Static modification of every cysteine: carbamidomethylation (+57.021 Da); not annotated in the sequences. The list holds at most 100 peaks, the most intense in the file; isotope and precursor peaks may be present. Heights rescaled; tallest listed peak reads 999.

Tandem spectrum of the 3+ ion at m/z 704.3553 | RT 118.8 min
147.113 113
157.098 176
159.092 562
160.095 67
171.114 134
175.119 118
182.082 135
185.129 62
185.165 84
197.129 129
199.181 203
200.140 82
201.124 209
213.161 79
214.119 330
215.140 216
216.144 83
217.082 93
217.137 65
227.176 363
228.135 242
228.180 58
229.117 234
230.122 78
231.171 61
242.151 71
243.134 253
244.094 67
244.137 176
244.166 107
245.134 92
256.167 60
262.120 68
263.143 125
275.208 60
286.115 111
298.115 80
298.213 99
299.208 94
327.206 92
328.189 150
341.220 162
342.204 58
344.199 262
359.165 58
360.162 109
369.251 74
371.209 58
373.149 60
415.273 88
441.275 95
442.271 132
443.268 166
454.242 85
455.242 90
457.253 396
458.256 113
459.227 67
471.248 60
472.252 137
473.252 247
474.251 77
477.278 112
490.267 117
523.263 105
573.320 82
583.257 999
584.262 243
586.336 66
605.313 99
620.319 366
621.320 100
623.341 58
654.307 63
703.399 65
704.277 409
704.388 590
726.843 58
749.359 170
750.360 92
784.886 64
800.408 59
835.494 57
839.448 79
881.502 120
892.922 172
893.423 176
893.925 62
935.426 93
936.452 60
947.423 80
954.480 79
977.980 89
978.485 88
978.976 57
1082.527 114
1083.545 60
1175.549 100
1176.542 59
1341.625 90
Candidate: (carb)-LGLSEVQCVQDMYNGVKK - 40%
Ions assigned: [(147.11, "y1+"), (157.10, "b1+"), (214.12, "b2+"), (275.21, "y2+"), (299.21, "a3+"), (327.21, "b3+"), (726.84, "y12-NH3++"), (784.89, "y13++"), (839.45, "y7+"), (892.92, "y15++"), (893.42, "y15++ isotope"), (893.93, "y15++ 2nd isotope"), (954.48, "y8+"), (977.98, "y17++"), (978.49, "y17++ isotope"), (1082.53, "y9+"), (1341.63, "y11+")]

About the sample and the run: This one is from Nematostella vectensis. The sample: material: whole polyps (3 females pooled); strain: North Carolina population; treatment: control (20 °C, normal conditions). The protein sample was treated with trypsin for digestion. Setup: Q Exactive, HCD.